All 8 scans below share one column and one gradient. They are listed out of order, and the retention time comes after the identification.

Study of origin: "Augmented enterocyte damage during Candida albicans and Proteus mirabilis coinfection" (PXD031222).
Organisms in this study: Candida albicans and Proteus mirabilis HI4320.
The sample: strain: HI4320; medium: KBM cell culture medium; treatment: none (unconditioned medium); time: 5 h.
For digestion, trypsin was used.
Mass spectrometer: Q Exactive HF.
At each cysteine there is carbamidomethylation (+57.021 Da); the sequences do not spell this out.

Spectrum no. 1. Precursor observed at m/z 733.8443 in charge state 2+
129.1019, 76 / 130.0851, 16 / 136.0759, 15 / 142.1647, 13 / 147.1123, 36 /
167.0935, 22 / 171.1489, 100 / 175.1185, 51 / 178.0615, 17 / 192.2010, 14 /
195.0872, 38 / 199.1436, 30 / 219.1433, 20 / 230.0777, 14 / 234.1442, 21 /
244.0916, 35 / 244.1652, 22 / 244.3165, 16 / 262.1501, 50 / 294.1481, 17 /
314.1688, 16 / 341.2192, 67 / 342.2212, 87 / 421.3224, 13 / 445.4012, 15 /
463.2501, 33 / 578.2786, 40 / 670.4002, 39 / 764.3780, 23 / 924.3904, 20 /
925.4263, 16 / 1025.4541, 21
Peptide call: VVDQTCSVDTQSK
Confidence in the match: almost certain
Other candidates: nothing close
Assigned peaks: y1-H2O 129.1019, y1-NH3 130.0851, y1 147.1123, a2 171.1489, b2 199.1436, y2 234.1442, b3 314.1688, y4 463.2501, y5 578.2786, y7 764.3780, y9 1025.4541
RT: 19.2 min

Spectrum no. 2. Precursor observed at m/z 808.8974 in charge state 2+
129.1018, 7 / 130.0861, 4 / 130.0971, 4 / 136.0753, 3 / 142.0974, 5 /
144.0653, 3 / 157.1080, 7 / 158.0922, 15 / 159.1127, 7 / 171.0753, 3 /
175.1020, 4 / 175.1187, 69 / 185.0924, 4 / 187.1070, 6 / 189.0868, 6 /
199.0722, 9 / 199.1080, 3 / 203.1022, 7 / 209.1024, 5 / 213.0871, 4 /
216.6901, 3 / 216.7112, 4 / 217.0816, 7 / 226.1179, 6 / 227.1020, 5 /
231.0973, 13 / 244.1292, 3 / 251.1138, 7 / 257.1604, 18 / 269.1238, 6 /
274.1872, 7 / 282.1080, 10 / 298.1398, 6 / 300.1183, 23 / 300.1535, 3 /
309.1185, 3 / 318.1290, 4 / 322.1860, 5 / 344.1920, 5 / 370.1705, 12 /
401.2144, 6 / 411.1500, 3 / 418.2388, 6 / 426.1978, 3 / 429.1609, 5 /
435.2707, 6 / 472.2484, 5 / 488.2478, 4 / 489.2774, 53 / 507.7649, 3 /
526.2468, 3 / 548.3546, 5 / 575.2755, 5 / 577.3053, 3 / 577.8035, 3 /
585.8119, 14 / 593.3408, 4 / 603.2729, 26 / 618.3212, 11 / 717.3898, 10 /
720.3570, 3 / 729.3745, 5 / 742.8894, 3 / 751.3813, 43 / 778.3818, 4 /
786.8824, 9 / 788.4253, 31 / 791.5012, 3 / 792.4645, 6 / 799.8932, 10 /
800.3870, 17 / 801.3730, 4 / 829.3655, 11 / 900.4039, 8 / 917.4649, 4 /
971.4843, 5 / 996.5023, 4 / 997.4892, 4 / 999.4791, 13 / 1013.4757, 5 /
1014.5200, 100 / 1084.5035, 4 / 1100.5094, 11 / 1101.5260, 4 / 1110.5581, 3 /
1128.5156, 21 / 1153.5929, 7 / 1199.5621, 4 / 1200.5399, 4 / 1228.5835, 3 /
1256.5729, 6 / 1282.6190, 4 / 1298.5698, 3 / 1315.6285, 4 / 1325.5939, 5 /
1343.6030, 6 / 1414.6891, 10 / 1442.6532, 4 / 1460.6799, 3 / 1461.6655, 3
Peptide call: DTTERPEAVEAGSVR
Confidence in the match: almost certain
Other candidates: nothing close
Assigned peaks: y1-H2O 157.1080, y1-NH3 158.0922, int(SV-CO) 159.1127, y1 175.1187, int(TT-H2O) 185.0924, int(SV) 187.1070, a2 189.0868, b2-H2O 199.0722, int(PE-CO) 199.1080, int(TT) 203.1022, int(TE-H2O) 213.0871, b2 217.0816, int(GSV-H2O) 226.1179, int(PE) 227.1020, int(TE) 231.0973, int(GSV) 244.1292, y2-NH3 257.1604, y2 274.1872, int(PEA) 298.1398, b3-H2O 300.1183, int(EAV) 300.1535, b3 318.1290, y3-NH3 344.1920, y4-NH3 401.2144, y4 418.2388, b4-H2O 429.1609, y5-NH3 472.2484, int(TTER) 488.2478, y5 489.2774, y10++ 507.7649, int(PEAVE) 526.2468, a5 575.2755, y11-NH3++ 577.3053, y11-NH3++ isotope 577.8035, y11++ 585.8119, b5 603.2729, y6 618.3212, y7 717.3898, y14++ 751.3813, y8 788.4253, precursor-H2O++ 799.8932, precursor-NH3++ 800.3870, a7 801.3730, b7 829.3655, b8 900.4039, y9 917.4649, a9 971.4843, y10-H2O 996.5023, y10-NH3 997.4892, b9 999.4791, y10 1014.5200, b10 1128.5156, y11-NH3 1153.5929, b11 1199.5621, a12 1228.5835, b12 1256.5729, b13-H2O 1325.5939, b13 1343.6030
RT: 23.7 min

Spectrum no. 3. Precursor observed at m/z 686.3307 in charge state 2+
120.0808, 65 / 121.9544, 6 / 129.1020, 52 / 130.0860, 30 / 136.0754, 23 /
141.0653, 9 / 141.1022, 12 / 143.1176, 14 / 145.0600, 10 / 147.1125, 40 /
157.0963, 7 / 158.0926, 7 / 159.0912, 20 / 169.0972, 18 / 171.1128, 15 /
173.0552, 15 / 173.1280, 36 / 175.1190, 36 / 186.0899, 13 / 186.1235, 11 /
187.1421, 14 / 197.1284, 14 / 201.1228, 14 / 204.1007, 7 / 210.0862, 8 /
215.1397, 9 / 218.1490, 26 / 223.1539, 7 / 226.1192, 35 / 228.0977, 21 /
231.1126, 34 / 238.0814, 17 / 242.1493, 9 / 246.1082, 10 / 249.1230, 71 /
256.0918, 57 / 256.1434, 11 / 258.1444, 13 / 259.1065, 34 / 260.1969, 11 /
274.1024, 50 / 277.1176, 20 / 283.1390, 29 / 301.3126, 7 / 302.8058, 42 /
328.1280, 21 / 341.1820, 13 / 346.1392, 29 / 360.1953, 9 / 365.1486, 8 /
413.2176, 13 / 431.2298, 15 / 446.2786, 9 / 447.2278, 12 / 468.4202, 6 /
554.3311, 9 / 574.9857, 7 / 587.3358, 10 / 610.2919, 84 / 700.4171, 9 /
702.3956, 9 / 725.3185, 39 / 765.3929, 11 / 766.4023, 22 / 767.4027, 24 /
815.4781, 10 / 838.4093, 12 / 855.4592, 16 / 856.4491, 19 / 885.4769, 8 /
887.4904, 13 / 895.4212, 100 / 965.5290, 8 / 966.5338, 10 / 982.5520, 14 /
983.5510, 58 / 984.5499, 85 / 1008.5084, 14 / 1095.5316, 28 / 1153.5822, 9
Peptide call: EFSIGIDYGQSR
Confidence in the match: almost certain
Other candidates: nothing close
Assigned peaks: immonium F 120.0808, immonium Y 136.0754, y1-NH3 158.0926, y1 175.1190, a2 249.1230, int(SIG) 258.1444, b2-H2O 259.1065, b2 277.1176, b3-H2O 346.1392, y4 447.2278, y5 610.2919, y6 725.3185, y7 838.4093, y8 895.4212, y9 1008.5084, y10 1095.5316
RT: 91.5 min

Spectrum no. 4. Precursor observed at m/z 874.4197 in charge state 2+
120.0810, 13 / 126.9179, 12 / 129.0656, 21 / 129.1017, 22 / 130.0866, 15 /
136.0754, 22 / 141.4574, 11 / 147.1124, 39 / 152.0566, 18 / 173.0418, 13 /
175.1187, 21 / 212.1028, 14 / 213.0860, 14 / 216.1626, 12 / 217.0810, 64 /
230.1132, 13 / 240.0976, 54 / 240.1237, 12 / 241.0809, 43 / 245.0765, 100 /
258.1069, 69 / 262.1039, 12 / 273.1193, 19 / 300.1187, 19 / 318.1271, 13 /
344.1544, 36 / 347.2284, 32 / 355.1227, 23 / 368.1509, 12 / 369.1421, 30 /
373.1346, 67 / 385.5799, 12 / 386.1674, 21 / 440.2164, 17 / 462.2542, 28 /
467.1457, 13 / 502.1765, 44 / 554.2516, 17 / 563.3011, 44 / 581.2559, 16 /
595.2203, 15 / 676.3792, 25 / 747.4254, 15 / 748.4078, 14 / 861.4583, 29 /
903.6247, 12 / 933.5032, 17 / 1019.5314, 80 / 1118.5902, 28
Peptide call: DEQEQVSANALTDTVK
Confidence in the match: almost certain
Other candidates: nothing close
Assigned peaks: y1-H2O 129.1017, y1-NH3 130.0866, y1 147.1124, a2 217.0810, int(EQ-CO) 230.1132, int(EQ-H2O) 240.0976, b2 245.0765, int(EQ) 258.1069, int(SAN) 273.1193, int(TDT-H2O) 300.1187, int(TDT) 318.1271, int(SANA) 344.1544, y3 347.2284, b3-H2O 355.1227, b3 373.1346, int(QEQ) 386.1674, y4 462.2542, b4 502.1765, y5 563.3011, y6 676.3792, y7 747.4254, y8 861.4583, y10 1019.5314, y11 1118.5902
RT: 63.3 min

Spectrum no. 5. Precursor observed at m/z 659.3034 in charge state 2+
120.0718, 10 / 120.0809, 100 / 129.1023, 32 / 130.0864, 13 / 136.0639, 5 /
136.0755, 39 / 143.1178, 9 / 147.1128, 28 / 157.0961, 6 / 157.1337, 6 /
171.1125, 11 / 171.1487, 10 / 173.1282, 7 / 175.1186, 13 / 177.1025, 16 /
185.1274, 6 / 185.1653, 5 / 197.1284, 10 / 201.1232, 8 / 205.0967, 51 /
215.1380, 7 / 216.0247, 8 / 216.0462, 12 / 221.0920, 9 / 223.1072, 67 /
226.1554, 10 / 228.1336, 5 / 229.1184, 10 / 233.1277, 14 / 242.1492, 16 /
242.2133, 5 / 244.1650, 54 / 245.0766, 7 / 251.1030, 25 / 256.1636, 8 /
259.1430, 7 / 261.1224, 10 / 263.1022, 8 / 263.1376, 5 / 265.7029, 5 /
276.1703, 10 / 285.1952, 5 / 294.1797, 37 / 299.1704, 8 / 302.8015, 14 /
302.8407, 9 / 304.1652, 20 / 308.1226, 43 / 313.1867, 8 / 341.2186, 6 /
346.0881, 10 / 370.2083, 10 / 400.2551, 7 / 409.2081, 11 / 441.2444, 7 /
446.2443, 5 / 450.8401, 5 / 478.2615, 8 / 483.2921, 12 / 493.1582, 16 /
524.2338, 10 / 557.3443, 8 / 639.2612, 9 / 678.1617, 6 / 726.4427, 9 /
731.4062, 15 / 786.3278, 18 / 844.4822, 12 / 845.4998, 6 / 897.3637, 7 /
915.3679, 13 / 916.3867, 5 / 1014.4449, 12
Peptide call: FGVVEFDDDFK
Confidence in the match: almost certain
Other candidates: nothing close
Assigned peaks: immonium F 120.0809, y1-H2O 129.1023, y1-NH3 130.0864, y1 147.1128, a2 177.1025, b2 205.0967, int(GVV) 256.1636, a3 276.1703, y2 294.1797, b3 304.1652, int(DDD) 346.0881, y3 409.2081, int(FDDD) 493.1582, y4 524.2338, y5 639.2612, y6 786.3278, y7-H2O 897.3637, y7 915.3679, y8 1014.4449
RT: 125.9 min

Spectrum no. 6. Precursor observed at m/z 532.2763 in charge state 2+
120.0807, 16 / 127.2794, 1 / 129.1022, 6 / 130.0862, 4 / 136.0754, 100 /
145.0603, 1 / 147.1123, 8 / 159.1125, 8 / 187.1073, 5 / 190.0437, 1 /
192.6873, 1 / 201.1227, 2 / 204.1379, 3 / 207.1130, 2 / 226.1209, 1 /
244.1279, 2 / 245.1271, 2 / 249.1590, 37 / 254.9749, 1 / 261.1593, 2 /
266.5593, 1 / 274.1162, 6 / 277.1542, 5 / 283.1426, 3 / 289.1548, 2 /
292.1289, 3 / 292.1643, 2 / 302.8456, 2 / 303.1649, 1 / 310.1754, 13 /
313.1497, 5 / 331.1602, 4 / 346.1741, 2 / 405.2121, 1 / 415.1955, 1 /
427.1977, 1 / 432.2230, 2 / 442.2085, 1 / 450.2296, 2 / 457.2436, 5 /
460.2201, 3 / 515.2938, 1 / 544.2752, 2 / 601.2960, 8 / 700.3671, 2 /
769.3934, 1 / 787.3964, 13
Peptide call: YISVGSFYK
Confidence in the match: almost certain
Other candidates: nothing close
Assigned peaks: immonium F 120.0807, y1-H2O 129.1022, y1-NH3 130.0862, immonium Y 136.0754, int(GS) 145.0603, y1 147.1123, int(SV-CO) 159.1125, int(SV) 187.1073, int(IS) 201.1227, int(SVG) 244.1279, a2 249.1590, int(GSF-H2O) 274.1162, b2 277.1542, int(GSF) 292.1289, y2-H2O 292.1643, y2 310.1754, int(SVGS) 331.1602, b3-H2O 346.1741, y3 457.2436, y4 544.2752, y5 601.2960, y6 700.3671, y7-H2O 769.3934, y7 787.3964
RT: 76.3 min

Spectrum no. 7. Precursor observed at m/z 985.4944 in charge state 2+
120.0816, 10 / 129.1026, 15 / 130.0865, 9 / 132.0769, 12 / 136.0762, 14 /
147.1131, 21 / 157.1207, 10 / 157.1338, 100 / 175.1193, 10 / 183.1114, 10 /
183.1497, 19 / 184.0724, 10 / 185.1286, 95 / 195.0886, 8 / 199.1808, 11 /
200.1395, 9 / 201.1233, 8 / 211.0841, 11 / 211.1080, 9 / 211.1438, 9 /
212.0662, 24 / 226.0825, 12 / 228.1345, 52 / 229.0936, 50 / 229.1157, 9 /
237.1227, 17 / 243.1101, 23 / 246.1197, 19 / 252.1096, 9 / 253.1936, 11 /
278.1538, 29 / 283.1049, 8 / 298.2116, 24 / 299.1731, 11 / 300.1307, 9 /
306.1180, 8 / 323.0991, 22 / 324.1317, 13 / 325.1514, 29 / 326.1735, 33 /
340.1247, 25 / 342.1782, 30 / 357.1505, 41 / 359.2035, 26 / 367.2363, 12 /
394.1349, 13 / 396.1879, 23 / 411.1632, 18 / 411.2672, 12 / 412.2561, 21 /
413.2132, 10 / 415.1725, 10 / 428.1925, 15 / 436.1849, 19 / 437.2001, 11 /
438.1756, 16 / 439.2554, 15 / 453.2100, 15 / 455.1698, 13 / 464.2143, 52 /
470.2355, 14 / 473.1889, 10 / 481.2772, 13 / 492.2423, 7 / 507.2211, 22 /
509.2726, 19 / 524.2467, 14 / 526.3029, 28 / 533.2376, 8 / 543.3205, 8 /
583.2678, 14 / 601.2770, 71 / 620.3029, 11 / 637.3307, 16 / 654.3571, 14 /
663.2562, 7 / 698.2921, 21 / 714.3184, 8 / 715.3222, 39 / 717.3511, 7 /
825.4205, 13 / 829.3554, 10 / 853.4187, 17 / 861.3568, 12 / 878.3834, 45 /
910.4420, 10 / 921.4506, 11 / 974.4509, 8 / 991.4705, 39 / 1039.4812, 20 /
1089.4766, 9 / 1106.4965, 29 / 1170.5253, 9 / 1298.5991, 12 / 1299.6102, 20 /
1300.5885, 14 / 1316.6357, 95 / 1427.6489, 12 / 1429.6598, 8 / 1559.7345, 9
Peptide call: AIINNQPIDIYNHGEMK
Confidence in the match: almost certain
Other candidates: nothing close
Assigned peaks: y1-H2O 129.1026, y1-NH3 130.0865, immonium Y 136.0762, y1 147.1131, a2 157.1338, int(PI-CO) 183.1497, b2 185.1286, int(HG) 195.0886, int(IN-CO) 200.1395, int(PI) 211.1438, int(IN) 228.1345, int(NN) 229.0936, int(NQ) 243.1101, int(NH) 252.1096, y2 278.1538, b3 298.2116, int(HGE-H2O) 306.1180, int(HGE) 324.1317, int(PID) 326.1735, int(INN) 342.1782, int(NNQ) 357.1505, b4 412.2561, int(YNH) 415.1725, int(NHGE) 438.1756, int(PIDI) 439.2554, int(HGEM) 455.1698, y4 464.2143, int(INNQ) 470.2355, b5-NH3 509.2726, b5 526.3029, y5-H2O 583.2678, y5 601.2770, b6-NH3 637.3307, b6 654.3571, y6-NH3 698.2921, y6 715.3222, y7-NH3 861.3568, y7 878.3834, y8-NH3 974.4509, y8 991.4705, y9-NH3 1089.4766, y9 1106.4965, y11-NH3 1299.6102, y11 1316.6357
RT: 74.2 min

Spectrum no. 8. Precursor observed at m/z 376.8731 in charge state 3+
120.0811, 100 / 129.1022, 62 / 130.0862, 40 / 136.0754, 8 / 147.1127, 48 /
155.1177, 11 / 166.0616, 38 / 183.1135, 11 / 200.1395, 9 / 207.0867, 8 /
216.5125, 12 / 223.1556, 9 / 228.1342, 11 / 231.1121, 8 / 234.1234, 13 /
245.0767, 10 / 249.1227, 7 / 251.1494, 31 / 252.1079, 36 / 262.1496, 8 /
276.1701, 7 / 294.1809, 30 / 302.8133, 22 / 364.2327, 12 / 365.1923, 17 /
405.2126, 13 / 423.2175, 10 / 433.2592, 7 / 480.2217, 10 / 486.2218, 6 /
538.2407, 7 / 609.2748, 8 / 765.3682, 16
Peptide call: LIHNLDEFK
Confidence in the match: almost certain
Other candidates: nothing close
Assigned peaks: immonium F 120.0811, y1-H2O 129.1022, y1-NH3 130.0862, y1 147.1127, int(NL-CO) 200.1395, int(IH-CO) 223.1556, int(NL) 228.1342, int(DE) 245.0767, int(IH) 251.1494, int(HN) 252.1079, y2-H2O 276.1701, y2 294.1809, b3 364.2327, int(IHN) 365.1923, y3-H2O 405.2126, y3 423.2175, y4 538.2407, y6 765.3682
RT: 41.2 min